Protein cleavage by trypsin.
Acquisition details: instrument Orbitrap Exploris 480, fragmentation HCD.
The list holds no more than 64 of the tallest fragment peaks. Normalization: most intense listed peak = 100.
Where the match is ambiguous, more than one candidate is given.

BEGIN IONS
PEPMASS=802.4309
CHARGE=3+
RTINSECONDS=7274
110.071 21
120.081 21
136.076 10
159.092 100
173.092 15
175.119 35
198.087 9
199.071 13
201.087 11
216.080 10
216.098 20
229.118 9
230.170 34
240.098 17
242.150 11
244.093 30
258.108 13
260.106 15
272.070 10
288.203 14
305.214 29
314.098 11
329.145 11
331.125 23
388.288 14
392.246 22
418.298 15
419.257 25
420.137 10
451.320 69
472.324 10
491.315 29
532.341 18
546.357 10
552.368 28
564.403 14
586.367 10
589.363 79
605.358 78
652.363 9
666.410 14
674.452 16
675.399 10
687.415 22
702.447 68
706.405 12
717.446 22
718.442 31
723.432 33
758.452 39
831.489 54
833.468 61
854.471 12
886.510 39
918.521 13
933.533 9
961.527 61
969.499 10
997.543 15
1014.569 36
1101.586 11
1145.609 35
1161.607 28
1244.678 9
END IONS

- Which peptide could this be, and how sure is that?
  (tmtpro)-NLGIESQDVMQQATNAILR (confidence 0.99)

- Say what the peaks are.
  m/z 175.119: y1
m/z 288.203: y2
m/z 305.214: tag ion
m/z 331.125: internal-SQD
m/z 419.257: b1
m/z 472.324: y4
m/z 532.341: b2
m/z 586.367: y5
m/z 589.363: b3
m/z 674.452: a4
m/z 687.415: y6
m/z 702.447: b4
m/z 758.452: y7
m/z 831.489: b5
m/z 886.510: y8
m/z 918.521: b6
m/z 997.543: y9-17
m/z 1014.569: y9
m/z 1145.609: y10
m/z 1161.607: b8
m/z 1244.678: y11
Likely also present: (tmtpro)-SVNLDQWTAEQIQC(cam)MQDMGNTK(tmtpro) (4+, m/z 802.15): y1 451.320, b2 491.315, y2 552.368, b3 605.358, y3 666.410, b4 718.442, y4 723.432, b5 833.468, y5 854.471, b6 961.527, y6 969.499